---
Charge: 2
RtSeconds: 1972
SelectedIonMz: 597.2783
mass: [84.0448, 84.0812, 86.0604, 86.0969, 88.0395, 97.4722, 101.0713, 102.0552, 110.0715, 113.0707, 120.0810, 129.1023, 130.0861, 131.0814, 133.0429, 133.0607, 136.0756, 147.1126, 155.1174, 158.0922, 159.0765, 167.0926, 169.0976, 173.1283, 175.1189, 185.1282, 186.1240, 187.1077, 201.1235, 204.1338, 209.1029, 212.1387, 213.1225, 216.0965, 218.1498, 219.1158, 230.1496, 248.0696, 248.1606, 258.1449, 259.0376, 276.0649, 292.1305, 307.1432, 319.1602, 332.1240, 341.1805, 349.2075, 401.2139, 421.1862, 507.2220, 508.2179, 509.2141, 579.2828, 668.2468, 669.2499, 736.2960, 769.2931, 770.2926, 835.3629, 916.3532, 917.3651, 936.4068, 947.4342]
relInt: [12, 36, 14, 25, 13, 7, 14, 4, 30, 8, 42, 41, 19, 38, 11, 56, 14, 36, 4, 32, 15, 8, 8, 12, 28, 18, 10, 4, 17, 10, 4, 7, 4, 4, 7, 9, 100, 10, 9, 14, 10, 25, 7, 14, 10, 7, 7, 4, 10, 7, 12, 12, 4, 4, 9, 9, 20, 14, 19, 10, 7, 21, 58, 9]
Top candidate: (+57.02)-TVTVNDC(+57.02)EAK
Conf.: 85%
Close rivals: another sequence or form - 15%
Modifications: carbamidomethylation on the N-terminus and carbamidomethylation on C7
Molecular formula: C47H80N14O20S
Calculated mass: 1192.5394 Da
Precursor mass error: +2.2 ppm
Explained intensity: 44%
Cleavages seen: 7 of 9
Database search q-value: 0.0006
Protein match: Sodium- and chloride-dependent GABA transporter 3 (Slc6a11, P31650)
Protein's organism: Mus musculus
Observed mass: 1192.542 Da
Ions assigned:
  230.15 a2
  936.41 y8
  129.10 y1-H2O
  131.08 a1
  84.08 imm K-NH3
  147.11 y1
  736.30 y6
  130.09 y1-NH3
  201.12 y2-NH3
  159.08 b1
  258.14 b2
  88.04 imm D
  507.22 y4
  84.04 imm E-H2O
  133.04 imm C(cam)
  835.36 y7
  218.15 y2
  341.18 b3-H2O
  102.06 imm E

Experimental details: Taxon: Mus musculus. Experimental condition: genotype: wild type. Proteolytic enzyme: trypsin. Which instrument and fragmentation? Q Exactive Plus and HCD.